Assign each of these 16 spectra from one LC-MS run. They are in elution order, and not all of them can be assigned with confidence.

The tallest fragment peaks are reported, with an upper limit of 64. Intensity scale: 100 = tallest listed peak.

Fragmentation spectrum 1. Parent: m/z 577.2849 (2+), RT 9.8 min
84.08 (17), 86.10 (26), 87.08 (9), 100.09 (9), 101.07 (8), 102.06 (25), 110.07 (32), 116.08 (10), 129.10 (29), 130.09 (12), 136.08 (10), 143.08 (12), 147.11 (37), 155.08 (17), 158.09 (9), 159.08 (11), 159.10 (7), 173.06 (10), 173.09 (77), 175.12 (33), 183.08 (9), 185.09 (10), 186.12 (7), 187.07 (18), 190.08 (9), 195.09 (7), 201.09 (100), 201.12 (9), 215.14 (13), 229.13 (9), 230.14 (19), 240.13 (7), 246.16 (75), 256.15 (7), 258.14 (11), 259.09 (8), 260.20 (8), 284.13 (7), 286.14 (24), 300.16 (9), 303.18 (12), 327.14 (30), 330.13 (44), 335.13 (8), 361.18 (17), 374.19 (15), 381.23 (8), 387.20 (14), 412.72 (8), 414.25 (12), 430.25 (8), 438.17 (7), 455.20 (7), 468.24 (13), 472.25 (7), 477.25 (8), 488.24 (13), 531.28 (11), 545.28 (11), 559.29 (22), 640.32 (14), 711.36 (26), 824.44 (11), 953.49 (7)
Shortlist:
1. AEELAK(cam)QHGN (90%)
Assigned peaks: 190.08 = y(2), 327.14 = y(3), 455.20 = y(4), 640.32 = y(5), 711.36 = y(6), 824.44 = y(7), 412.72 = y(7)^2, 953.49 = y(8), 477.25 = y(8)^2, 201.09 = b(2), 330.13 = b(3), 173.06 = y(2)-NH3, 438.17 = y(4)-NH3, 468.24 = y(8)-H2O^2, 183.08 = b(2)-H2O, 173.09 = a(2), 86.10 = imm L/I, 101.07 = imm Q, 102.06 = imm E, 110.07 = imm H

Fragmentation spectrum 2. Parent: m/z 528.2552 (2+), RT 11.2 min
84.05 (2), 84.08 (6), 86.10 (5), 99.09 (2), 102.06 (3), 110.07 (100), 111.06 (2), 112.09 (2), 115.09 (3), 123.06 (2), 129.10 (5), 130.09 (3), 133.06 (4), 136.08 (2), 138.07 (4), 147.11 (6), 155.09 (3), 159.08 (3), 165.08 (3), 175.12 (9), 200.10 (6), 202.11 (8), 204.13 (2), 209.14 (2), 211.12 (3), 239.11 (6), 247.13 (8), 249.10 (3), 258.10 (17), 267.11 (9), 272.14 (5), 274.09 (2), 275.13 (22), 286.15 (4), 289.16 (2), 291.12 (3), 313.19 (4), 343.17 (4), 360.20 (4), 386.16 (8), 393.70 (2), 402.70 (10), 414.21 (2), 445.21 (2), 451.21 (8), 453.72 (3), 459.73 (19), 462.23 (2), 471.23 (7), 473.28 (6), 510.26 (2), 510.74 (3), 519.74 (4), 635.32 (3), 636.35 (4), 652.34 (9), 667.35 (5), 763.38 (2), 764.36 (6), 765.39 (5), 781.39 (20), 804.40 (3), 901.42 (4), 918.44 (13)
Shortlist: unknown

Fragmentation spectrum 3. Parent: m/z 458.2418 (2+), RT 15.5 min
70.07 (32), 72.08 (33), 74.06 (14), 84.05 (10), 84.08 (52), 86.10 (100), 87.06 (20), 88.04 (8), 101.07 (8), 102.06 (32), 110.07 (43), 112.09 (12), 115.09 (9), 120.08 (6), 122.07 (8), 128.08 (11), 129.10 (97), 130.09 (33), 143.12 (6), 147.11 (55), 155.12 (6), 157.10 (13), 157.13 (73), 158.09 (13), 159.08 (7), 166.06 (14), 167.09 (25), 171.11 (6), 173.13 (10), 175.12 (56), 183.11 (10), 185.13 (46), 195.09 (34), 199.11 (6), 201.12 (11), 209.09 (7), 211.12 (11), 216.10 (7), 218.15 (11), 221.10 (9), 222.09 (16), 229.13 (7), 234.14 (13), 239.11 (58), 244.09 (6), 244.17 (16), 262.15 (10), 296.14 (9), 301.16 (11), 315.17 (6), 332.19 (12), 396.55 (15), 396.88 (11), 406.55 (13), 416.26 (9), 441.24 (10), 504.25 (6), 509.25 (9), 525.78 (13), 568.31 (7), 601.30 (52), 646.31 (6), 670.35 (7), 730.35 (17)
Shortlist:
1. AIEPNQSR isolated at M+1 (98%)
Assigned peaks: 175.12 = y(1), 262.15 = y(2), 504.25 = y(4), 601.30 = y(5), 301.16 = y(5)^2, 730.35 = y(6), 185.13 = b(2), 158.09 = y(1)-NH3, 157.13 = a(2), 70.07 = imm P, 84.05 = imm E-H2O, 86.10 = imm L/I, 87.06 = imm N, 101.07 = imm Q, 102.06 = imm E, 112.09 = imm R-NH3

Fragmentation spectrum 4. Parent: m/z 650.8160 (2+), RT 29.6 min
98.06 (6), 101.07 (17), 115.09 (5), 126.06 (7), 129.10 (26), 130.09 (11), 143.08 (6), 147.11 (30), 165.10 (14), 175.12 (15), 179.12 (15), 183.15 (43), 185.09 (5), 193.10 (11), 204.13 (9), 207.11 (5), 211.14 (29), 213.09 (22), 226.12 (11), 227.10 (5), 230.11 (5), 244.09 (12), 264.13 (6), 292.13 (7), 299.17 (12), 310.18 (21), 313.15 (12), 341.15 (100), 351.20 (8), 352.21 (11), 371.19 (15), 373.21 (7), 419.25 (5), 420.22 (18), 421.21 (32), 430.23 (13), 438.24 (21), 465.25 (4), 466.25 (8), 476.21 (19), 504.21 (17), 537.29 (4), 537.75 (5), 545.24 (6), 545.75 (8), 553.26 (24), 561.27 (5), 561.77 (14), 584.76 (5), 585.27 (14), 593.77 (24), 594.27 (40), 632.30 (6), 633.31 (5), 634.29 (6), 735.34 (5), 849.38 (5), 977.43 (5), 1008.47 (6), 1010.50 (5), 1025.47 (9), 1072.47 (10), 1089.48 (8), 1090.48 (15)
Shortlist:
1. LPP(ox)QNTGM(ox)GPEK (75%)
Assigned peaks: 147.11 = y(1), 430.23 = y(4), 634.29 = y(6), 735.34 = y(7), 849.38 = y(8), 977.43 = y(9), 1090.48 = y(10), 545.75 = y(10)^2, 594.27 = y(11)^2, 211.14 = b(2), 1025.47 = b(10), 129.10 = y(1)-H2O, 130.09 = y(1)-NH3, 1072.47 = y(10)-H2O, 585.27 = y(11)-H2O^2, 183.15 = a(2), 101.07 = imm Q

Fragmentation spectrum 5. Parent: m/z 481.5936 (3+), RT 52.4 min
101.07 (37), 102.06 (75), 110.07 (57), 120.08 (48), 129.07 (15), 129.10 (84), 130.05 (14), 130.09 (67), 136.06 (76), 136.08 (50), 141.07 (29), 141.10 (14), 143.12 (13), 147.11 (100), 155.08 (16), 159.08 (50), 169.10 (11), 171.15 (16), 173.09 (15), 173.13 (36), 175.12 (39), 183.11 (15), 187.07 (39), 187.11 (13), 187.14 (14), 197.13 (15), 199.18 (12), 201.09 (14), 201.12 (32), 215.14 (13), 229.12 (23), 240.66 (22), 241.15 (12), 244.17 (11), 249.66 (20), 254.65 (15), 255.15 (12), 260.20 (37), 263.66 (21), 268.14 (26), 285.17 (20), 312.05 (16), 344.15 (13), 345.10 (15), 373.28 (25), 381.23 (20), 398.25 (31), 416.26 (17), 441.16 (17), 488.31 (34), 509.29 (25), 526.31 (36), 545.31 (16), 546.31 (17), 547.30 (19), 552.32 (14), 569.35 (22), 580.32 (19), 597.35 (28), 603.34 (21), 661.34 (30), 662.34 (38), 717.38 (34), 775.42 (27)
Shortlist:
1. QRLQAENN(deam)DLLK (95%)
Assigned peaks: 147.11 = y(1), 260.20 = y(2), 373.28 = y(3), 187.14 = y(3)^2, 488.31 = y(4), 603.34 = y(5), 717.38 = y(6), 285.17 = b(2), 398.25 = b(3), 526.31 = b(4), 263.66 = b(4)^2, 597.35 = b(5), 129.10 = y(1)-H2O, 130.09 = y(1)-NH3, 268.14 = b(2)-NH3, 381.23 = b(3)-NH3, 509.29 = b(4)-NH3, 254.65 = b(4)-H2O^2, 255.15 = b(4)-NH3^2, 580.32 = b(5)-NH3, 101.07 = a(1), 569.35 = a(5), 344.15 = int N(deam)DL, 345.10 = int NN(deam)D, 102.06 = imm E

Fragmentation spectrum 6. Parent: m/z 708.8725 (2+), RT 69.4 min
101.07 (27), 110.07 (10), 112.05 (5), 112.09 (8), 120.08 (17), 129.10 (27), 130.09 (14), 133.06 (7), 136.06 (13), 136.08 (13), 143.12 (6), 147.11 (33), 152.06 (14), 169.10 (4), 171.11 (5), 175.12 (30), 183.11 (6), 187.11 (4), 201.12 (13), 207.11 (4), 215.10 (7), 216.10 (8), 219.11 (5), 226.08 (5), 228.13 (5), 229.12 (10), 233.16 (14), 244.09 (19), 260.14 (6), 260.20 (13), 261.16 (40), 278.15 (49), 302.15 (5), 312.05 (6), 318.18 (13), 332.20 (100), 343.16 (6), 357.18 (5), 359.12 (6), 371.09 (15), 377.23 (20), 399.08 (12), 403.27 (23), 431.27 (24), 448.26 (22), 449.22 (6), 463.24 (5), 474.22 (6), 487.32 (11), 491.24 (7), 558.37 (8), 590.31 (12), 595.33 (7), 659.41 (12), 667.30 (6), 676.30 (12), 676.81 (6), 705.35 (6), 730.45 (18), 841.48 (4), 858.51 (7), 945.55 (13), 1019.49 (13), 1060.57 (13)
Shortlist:
1. LN(deam)QDSQATAGGILK (90%)
2. LNQ(deam)DSQATAGGILK (10%)
Assigned peaks under the best match: 147.11 = y(1), 260.20 = y(2), 487.32 = y(5), 558.37 = y(6), 659.41 = y(7), 730.45 = y(8), 858.51 = y(9), 945.55 = y(10), 1060.57 = y(11), 229.12 = b(2), 357.18 = b(3), 129.10 = y(1)-H2O, 130.09 = y(1)-NH3, 841.48 = y(9)-NH3, 201.12 = a(2), 228.13 = int GGI, 359.12 = int N(deam)QD, 101.07 = imm Q

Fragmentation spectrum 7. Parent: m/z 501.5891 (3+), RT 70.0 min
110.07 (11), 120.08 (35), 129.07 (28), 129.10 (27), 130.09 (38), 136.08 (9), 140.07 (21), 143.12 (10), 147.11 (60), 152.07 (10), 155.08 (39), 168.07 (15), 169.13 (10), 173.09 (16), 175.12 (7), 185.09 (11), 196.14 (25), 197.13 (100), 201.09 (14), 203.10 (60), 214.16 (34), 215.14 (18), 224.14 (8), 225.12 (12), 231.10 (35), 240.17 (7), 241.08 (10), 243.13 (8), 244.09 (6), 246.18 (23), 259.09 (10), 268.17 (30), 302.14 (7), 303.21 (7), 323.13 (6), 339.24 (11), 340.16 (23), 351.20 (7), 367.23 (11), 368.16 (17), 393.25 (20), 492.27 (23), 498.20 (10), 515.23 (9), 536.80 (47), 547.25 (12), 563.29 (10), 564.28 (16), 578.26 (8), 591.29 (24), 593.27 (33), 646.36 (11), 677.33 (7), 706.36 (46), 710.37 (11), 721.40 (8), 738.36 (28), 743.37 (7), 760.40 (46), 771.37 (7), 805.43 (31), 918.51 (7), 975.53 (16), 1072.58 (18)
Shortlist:
1. TEAEPGLVIC(cam)ER(cit)K (30%)
Assigned peaks: 147.11 = y(1), 593.27 = y(4), 706.36 = y(5), 805.43 = y(6), 918.51 = y(7), 975.53 = y(8), 1072.58 = y(9), 536.80 = y(9)^2, 231.10 = b(2), 302.14 = b(3), 129.10 = y(1)-H2O, 130.09 = y(1)-NH3, 203.10 = a(2), 268.17 = int PGL, 367.23 = int PGLV

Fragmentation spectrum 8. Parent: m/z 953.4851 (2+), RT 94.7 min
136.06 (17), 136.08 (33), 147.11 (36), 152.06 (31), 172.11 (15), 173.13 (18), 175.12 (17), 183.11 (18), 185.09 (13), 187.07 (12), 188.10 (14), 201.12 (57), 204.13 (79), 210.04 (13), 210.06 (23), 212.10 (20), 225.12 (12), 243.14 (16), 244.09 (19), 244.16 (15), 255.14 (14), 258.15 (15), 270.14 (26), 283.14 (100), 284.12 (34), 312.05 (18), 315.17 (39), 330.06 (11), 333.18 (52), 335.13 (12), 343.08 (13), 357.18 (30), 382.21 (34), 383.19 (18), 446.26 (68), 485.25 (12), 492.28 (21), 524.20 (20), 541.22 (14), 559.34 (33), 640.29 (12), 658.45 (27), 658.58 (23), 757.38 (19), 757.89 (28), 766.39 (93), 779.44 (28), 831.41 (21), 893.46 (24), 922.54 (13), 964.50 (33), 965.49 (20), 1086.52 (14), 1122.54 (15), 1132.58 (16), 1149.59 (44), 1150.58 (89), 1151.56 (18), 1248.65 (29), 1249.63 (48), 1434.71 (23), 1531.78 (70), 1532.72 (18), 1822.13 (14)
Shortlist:
1. ISSSPGQ(deam)VGQANGYILEGK (40%)
2. ISSSPGQVGQAN(deam)GYILEGK (35%)
3. ISSSPGQVGQ(deam)ANGYILEGK (20%)
Assigned peaks under the best match: 147.11 = y(1), 204.13 = y(2), 333.18 = y(3), 446.26 = y(4), 559.34 = y(5), 779.44 = y(7), 893.46 = y(8), 964.50 = y(9), 1149.59 = y(11), 1248.65 = y(12), 1434.71 = y(14), 1531.78 = y(15), 766.39 = y(15)^2, 201.12 = b(2), 757.38 = b(8), 315.17 = y(3)-H2O, 1132.58 = y(11)-NH3, 757.89 = y(15)-NH3^2, 183.11 = b(2)-H2O, 270.14 = b(3)-H2O, 357.18 = b(4)-H2O, 640.29 = b(7)-H2O, 173.13 = a(2), 185.09 = int SP, 225.12 = int LE-H2O, 243.14 = int LE, 284.12 = int PGQ(deam), 383.19 = int PGQ(deam)V, 136.08 = imm Y

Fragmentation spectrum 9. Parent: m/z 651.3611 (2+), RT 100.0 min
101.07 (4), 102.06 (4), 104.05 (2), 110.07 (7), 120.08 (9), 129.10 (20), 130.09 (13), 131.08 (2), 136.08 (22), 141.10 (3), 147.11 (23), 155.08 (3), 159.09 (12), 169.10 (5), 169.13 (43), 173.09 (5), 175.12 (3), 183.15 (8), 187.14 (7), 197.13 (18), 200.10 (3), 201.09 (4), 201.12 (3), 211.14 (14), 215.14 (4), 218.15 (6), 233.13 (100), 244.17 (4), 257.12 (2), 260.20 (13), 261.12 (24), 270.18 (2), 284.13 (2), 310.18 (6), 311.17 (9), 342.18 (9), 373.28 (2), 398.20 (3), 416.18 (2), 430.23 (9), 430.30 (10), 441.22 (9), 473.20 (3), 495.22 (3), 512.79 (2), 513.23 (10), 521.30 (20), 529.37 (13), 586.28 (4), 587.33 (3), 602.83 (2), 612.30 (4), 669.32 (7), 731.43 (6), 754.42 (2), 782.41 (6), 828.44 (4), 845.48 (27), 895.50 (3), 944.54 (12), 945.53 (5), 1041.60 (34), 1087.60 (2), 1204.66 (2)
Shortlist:
1. PYPVNSDVGILK (99%)
Assigned peaks: 147.11 = y(1), 260.20 = y(2), 373.28 = y(3), 430.30 = y(4), 529.37 = y(5), 731.43 = y(7), 845.48 = y(8), 944.54 = y(9), 1041.60 = y(10), 521.30 = y(10)^2, 1204.66 = y(11), 602.83 = y(11)^2, 261.12 = b(2), 129.10 = y(1)-H2O, 130.09 = y(1)-NH3, 828.44 = y(8)-NH3, 512.79 = y(10)-NH3^2, 233.13 = a(2), 169.13 = int PV-CO, 197.13 = int PV, 270.18 = int VGI, 311.17 = int PVN, 398.20 = int PVNS, 416.18 = int VNSD, 513.23 = int PVNSD, 612.30 = int PVNSDV, 136.08 = imm Y

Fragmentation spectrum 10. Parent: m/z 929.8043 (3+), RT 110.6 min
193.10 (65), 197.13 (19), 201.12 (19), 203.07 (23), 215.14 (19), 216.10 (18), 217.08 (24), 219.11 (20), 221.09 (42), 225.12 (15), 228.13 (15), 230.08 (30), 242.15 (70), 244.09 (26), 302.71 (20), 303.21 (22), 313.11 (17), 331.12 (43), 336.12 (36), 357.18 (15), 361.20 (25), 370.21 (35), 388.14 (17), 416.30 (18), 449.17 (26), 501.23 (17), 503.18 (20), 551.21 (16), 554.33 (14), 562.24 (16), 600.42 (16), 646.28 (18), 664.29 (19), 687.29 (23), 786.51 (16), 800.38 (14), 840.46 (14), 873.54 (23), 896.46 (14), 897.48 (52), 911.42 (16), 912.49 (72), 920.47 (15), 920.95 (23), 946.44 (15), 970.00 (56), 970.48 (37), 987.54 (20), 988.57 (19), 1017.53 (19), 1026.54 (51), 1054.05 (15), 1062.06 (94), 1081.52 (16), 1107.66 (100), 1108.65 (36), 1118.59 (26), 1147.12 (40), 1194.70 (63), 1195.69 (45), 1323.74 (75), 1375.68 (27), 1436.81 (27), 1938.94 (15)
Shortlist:
1. GYDSAGIAIDGSNEIESPHSSVALLRK isolated at M+1 (99%)
Assigned peaks: 303.21 = y(2), 416.30 = y(3), 600.42 = y(5), 786.51 = y(7), 873.54 = y(8), 1107.66 = y(10), 554.33 = y(10)^2, 1194.70 = y(11), 1323.74 = y(12), 1436.81 = y(13), 840.46 = y(15)^2, 912.49 = y(17)^2, 970.00 = y(18)^2, 1026.54 = y(19)^2, 1062.06 = y(20)^2, 1118.59 = y(21)^2, 1147.12 = y(22)^2, 221.09 = b(2), 336.12 = b(3), 551.21 = b(6), 664.29 = b(7), 1017.53 = y(19)-H2O^2, 646.28 = b(7)-H2O, 193.10 = a(2), 203.07 = int DS, 216.10 = int SAG, 217.08 = int ES, 242.15 = int AGI, 244.09 = int NE, 313.11 = int SNE-H2O, 331.12 = int SNE, 357.18 = int NEI

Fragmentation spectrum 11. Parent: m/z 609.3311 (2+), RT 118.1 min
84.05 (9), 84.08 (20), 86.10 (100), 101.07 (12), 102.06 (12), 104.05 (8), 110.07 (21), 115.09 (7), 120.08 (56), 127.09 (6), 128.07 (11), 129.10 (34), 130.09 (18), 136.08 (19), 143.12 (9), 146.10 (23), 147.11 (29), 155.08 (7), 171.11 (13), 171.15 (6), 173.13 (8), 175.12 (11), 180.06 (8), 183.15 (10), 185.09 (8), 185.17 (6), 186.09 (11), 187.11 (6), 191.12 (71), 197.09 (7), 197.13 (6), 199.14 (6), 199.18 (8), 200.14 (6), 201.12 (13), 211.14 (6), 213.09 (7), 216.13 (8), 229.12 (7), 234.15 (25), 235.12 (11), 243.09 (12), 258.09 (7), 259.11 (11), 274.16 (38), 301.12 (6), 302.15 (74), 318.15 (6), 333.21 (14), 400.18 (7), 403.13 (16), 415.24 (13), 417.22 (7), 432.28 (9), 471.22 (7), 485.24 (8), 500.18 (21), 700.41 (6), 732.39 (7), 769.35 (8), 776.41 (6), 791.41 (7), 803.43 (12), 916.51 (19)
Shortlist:
1. (+26)-FQLANADVVSK (85%)
Assigned peaks: 147.11 = y(1), 234.15 = y(2), 333.21 = y(3), 432.28 = y(4), 274.16 = y(5)^2, 732.39 = y(7), 803.43 = y(8), 916.51 = y(9), 302.15 = b(2), 415.24 = b(3), 129.10 = y(1)-H2O, 130.09 = y(1)-NH3, 216.13 = y(2)-H2O, 769.35 = b(7)-NH3, 146.10 = a(1), 171.15 = int VV-CO, 186.09 = int AN, 187.11 = int VS, 199.14 = int VV, 301.12 = int NAD, 400.18 = int NADV, 84.05 = imm Q-NH3, 84.08 = imm K-NH3, 86.10 = imm L/I, 101.07 = imm Q, 120.08 = imm F

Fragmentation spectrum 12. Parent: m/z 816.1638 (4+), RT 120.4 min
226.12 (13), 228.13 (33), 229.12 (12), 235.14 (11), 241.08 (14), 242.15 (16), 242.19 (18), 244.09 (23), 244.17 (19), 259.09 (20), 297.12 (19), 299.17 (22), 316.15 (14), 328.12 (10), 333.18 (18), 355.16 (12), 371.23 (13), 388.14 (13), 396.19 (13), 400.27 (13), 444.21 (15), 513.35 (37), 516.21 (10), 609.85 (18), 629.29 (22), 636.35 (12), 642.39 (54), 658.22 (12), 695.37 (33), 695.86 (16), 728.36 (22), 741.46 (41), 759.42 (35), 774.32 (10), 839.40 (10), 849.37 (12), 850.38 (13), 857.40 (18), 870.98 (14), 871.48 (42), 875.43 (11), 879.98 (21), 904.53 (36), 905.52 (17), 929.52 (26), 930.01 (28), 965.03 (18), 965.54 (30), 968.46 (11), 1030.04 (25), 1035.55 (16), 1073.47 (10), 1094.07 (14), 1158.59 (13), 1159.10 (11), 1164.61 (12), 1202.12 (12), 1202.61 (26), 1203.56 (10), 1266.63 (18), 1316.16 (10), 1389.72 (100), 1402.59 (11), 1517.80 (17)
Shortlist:
1. LSDQGQVESEEEAVQIKPQEMYVEIRPK isolated at M+2 (99%)
Assigned peaks: 244.17 = y(2), 400.27 = y(3), 513.35 = y(4), 642.39 = y(5), 741.46 = y(6), 371.23 = y(6)^2, 904.53 = y(7), 1035.55 = y(8), 1164.61 = y(9), 1389.72 = y(11), 695.37 = y(11)^2, 1517.80 = y(12), 759.42 = y(12)^2, 879.98 = y(14)^2, 929.52 = y(15)^2, 965.03 = y(16)^2, 1094.07 = y(18)^2, 1158.59 = y(19)^2, 1202.12 = y(20)^2, 1266.63 = y(21)^2, 1316.16 = y(22)^2, 316.15 = b(3), 444.21 = b(4), 629.29 = b(6), 728.36 = b(7), 857.40 = b(8), 1073.47 = b(10), 1402.59 = b(13), 870.98 = y(14)-H2O^2, 871.48 = y(14)-NH3^2, 839.40 = b(8)-H2O, 226.12 = int PQ, 228.13 = int QV, 229.12 = int VE, 241.08 = int EE-H2O, 242.15 = int QI, 242.19 = int IK, 244.09 = int DQ, 259.09 = int EE, 299.17 = int AVQ, 355.16 = int PQE, 965.54 = y(16)^2 M+1, 1202.61 = y(20)^2 M+1

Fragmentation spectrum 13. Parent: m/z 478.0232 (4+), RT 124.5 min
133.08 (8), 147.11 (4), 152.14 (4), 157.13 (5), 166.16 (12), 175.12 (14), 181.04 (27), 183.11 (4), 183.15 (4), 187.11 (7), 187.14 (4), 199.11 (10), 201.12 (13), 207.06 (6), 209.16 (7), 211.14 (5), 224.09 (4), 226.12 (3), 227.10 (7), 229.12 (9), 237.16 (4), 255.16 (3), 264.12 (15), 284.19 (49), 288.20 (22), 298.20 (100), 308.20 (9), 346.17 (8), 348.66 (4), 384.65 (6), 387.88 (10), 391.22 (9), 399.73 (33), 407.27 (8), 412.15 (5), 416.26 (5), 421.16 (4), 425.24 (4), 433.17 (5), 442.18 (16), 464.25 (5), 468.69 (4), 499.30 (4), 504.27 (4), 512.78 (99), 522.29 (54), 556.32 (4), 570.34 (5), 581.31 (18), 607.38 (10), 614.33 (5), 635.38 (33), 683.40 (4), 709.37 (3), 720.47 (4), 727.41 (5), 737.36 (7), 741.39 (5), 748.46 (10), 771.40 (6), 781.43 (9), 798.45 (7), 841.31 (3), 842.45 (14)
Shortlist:
1. (+26)-PLAVDLLHPEPQREIR (90%)
Assigned peaks: 175.12 = y(1), 288.20 = y(2), 399.73 = y(6)^2, 464.25 = y(7)^2, 512.78 = y(8)^2, 581.31 = y(9)^2, 387.88 = y(9)^3, 237.16 = b(2), 308.20 = b(3), 407.27 = b(4), 522.29 = b(5), 635.38 = b(6), 748.46 = b(7), 556.32 = b(10)^2, 781.43 = y(6)-NH3, 391.22 = y(6)-NH3^2, 209.16 = a(2), 607.38 = a(6), 720.47 = a(7), 199.11 = int PE-CO, 201.12 = int DL-CO, 226.12 = int PQ, 227.10 = int PE, 229.12 = int DL, 737.36 = int PEPQRE

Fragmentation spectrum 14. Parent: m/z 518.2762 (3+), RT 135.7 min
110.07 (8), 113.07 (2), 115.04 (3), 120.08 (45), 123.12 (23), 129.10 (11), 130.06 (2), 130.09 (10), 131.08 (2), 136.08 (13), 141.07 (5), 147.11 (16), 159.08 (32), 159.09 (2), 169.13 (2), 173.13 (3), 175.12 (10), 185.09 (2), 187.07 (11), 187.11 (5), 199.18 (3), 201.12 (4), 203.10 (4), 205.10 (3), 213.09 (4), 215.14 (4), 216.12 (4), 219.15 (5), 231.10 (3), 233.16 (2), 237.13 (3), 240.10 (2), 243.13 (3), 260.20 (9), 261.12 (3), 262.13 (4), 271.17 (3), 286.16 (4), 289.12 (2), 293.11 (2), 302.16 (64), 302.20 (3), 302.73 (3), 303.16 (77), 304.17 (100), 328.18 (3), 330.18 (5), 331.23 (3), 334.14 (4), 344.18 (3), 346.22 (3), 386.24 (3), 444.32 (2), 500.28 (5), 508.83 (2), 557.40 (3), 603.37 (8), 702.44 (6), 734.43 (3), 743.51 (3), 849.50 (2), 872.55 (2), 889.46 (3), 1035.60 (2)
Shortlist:
1. DAETTYEK(cm)ILALK (75%)
Assigned peaks: 147.11 = y(1), 260.20 = y(2), 331.23 = y(3), 444.32 = y(4), 557.40 = y(5), 743.51 = y(6), 872.55 = y(7), 1035.60 = y(8), 187.07 = b(2), 129.10 = y(1)-H2O, 130.09 = y(1)-NH3, 159.08 = a(2), 136.08 = imm Y

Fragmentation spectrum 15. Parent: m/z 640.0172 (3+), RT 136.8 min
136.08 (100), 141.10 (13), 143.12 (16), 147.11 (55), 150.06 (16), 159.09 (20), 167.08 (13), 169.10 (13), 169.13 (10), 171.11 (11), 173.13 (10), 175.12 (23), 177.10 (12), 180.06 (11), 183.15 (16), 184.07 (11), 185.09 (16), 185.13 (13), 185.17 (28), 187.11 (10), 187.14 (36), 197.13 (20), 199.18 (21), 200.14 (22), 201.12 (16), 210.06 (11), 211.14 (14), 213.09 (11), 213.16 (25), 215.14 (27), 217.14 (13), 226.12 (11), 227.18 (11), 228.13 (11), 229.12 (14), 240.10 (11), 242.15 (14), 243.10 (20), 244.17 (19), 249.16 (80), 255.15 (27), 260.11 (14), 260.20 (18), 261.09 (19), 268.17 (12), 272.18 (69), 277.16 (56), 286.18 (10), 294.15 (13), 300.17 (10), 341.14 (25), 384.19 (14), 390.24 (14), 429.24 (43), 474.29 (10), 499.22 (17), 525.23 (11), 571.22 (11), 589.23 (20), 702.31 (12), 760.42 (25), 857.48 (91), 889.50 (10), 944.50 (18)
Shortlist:
1. YLLATLGGNASPSAQDVLK (90%)
Termini: one end was not made by the enzyme
Assigned peaks: 147.11 = y(1), 260.20 = y(2), 474.29 = y(4), 760.42 = y(7), 857.48 = y(8), 429.24 = y(8)^2, 944.50 = y(9), 277.16 = b(2), 390.24 = b(3), 249.16 = a(2), 228.13 = int LGG, 268.17 = int LAT-H2O, 286.18 = int LAT, 384.19 = int PSAQ, 499.22 = int PSAQD, 136.08 = imm Y

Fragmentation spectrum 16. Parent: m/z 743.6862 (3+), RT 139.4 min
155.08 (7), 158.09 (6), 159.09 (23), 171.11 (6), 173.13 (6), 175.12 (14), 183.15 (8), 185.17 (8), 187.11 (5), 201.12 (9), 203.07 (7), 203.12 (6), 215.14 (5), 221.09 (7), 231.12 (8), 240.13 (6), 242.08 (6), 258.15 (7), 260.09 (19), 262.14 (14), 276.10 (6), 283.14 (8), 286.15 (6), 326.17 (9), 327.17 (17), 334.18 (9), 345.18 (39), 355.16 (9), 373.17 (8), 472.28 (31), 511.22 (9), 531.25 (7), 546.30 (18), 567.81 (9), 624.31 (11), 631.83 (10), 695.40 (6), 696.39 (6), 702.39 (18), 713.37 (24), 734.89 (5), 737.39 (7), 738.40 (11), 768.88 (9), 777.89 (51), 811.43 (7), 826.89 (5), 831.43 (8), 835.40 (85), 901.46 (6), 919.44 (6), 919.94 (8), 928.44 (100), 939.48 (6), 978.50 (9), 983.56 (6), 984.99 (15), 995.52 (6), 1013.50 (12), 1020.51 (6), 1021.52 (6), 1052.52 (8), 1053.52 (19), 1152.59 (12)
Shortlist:
1. SN(deam)GLWDEYQRFEGVSGVAGR isolated at M+1 (90%)
Assigned peaks: 175.12 = y(1), 546.30 = y(6), 702.39 = y(8), 831.43 = y(9), 978.50 = y(10), 567.81 = y(11)^2, 631.83 = y(12)^2, 713.37 = y(13)^2, 777.89 = y(14)^2, 835.40 = y(15)^2, 928.44 = y(16)^2, 984.99 = y(17)^2, 1013.50 = y(18)^2, 203.07 = b(2), 260.09 = b(3), 373.17 = b(4), 158.09 = y(1)-NH3, 768.88 = y(14)-H2O^2, 826.89 = y(15)-NH3^2, 919.44 = y(16)-H2O^2, 919.94 = y(16)-NH3^2, 242.08 = b(3)-H2O, 355.16 = b(4)-H2O, 345.18 = a(4), 171.11 = int GL, 187.11 = int VS, 159.09 = imm W

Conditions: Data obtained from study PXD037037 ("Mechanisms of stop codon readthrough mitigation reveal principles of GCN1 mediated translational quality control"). Species in the dataset: Caenorhabditis elegans and Homo sapiens. Peptides were produced with trypsin as the protease. These are HCD spectra acquired on Q Exactive HF.